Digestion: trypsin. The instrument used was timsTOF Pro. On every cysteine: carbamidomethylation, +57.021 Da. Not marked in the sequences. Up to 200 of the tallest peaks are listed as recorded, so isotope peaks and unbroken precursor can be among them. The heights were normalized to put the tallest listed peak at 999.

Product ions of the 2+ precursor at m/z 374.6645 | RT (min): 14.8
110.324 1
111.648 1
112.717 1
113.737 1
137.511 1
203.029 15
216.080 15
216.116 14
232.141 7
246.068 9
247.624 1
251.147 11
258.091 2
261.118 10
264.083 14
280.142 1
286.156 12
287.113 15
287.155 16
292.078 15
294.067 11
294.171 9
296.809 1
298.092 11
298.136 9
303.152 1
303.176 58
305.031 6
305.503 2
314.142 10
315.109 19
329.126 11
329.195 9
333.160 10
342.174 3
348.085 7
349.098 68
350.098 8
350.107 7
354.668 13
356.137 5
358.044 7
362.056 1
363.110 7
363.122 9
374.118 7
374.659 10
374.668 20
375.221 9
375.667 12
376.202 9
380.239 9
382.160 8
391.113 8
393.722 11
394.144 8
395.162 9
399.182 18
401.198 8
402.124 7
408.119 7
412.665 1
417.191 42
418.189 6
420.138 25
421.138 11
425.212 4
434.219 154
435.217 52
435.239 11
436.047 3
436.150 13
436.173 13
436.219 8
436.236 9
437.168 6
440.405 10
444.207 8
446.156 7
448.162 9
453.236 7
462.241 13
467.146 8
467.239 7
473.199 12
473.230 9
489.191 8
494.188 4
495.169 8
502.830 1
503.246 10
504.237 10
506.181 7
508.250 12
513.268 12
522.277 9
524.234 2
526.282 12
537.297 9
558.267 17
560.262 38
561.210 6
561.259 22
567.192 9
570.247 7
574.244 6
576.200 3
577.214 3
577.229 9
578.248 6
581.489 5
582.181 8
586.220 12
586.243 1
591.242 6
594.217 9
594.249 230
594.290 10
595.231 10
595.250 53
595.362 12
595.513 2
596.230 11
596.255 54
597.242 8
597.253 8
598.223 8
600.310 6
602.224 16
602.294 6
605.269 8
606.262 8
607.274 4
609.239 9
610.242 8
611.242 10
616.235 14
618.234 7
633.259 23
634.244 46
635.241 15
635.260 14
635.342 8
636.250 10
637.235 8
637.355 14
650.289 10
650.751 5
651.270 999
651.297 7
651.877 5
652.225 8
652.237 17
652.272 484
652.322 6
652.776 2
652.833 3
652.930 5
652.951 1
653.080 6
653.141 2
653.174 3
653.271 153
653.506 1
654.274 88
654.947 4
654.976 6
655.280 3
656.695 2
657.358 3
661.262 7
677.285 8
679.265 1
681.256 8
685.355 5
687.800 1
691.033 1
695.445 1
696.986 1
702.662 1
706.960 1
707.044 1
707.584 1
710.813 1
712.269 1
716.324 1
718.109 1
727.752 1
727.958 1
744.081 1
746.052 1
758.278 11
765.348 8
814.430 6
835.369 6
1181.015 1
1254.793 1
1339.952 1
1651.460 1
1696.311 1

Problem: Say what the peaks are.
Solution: 651.27 (y6) | 594.25 (y5) | 434.22 (y4) | 349.10 (internal GCM) | 303.18 (y3) | 595.25 (y5 iso1) | 634.24 (y6-NH3) | 417.19 (y4-NH3) | 420.14 (internal GCMA) | 374.67 (precursor++) | 315.11 (b3) | 287.11 (a3) | 292.08 (internal CM) | 264.08 (internal CM-CO) | 286.16 (y3-NH3) | 421.14 (internal GCMA iso1) | 350.10 (internal GCM iso1) | 232.14 (y2) | 446.16 (b4) | 577.21 (y5-NH3)

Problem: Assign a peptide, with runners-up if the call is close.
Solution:
  PGCMAGR	almost certain

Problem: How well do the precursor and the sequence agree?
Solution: Expected m/z 374.6651; deviation -1.6 ppm.

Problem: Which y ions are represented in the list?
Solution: y2, y3, y4, y5 and y6.